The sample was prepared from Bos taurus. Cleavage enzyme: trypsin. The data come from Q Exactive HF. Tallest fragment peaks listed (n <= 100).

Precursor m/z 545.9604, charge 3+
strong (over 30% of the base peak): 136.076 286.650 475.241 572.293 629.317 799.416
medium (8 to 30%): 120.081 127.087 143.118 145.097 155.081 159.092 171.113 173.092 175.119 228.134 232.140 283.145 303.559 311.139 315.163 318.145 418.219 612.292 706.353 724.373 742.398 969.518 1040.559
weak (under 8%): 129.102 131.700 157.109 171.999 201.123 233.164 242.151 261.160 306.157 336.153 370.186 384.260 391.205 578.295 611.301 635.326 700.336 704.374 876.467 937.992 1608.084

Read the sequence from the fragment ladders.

Given a precursor m/z of 545.9604 and a charge of 3+, the neutral mass equals 1634.859 Da.

y series from the C-terminal end, starting value H2O + H+ (19.018):
y1 175.119: +156.101 = R
y2 232.140: +57.021 = G
y3 418.219: +186.079 = W
y4 475.241: +57.022 = G
y5 572.293: +97.052 = P
y6 629.317: +57.024 = G
y7 742.398: +113.081 = L/I
y8 799.416: +57.018 = G
y10 969.518: +170.102 = a gap that may be A + V, or G + L/I (this step gives no order)
y11 1040.559: +71.041 = A
Step from the final y ion to the whole peptide (MH+): 595.31 = unidentified residues

We read the b series from the N-terminus, starting from a proton (1.007):
b2 173.092: +172.085 = a gap that may be A + T (this step gives no order)
b3 336.153: +163.061 = Y
b? 724.373: +388.220 = unidentified residues

Across the two ladders, b 336.153 to the complement of y 1040.559: 260.16 = a gap that may be F + L/I (this step gives no order)
Across the two ladders, b 724.373 to the complement of y 969.518: 57.02 = G
Across the two ladders, b 724.373 to the complement of y 799.416: 113.08 = L/I

Together the steps give <gap 172.085>Y<gap 260.16>AGLGLGPGWGR, with each open stretch written as its mass. Read L as L or I.

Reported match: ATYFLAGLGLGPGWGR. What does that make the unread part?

172.085 = AT (calculated 172.085)
260.16 = FL (calculated 260.152)
The whole peptide comes to 1634.857 Da, against 1634.859 measured.

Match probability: 0.99
Fragment ions:
175.119 → y1
232.140 → y2
418.219 → y3
475.241 → y4
572.293 → y5
286.650 → y5(2+)
629.317 → y6
315.163 → y6(2+)
742.398 → y7
799.416 → y8
969.518 → y10
1040.559 → y11
173.092 → b2
336.153 → b3
724.373 → b7
157.109 → y1-H2O
612.292 → y6-NH3
155.081 → b2-H2O
318.145 → b3-H2O
578.295 → b5-H2O
706.353 → b7-H2O
876.467 → b9-H2O
145.097 → a2
143.118 → GL-CO internal
171.113 → GL internal
228.134 → GLG internal
233.164 → FL-CO internal
242.151 → LAG internal
261.160 → FL internal
283.145 → YF-CO internal
311.139 → YF internal
120.081 → F immonium
136.076 → Y immonium
159.092 → W immonium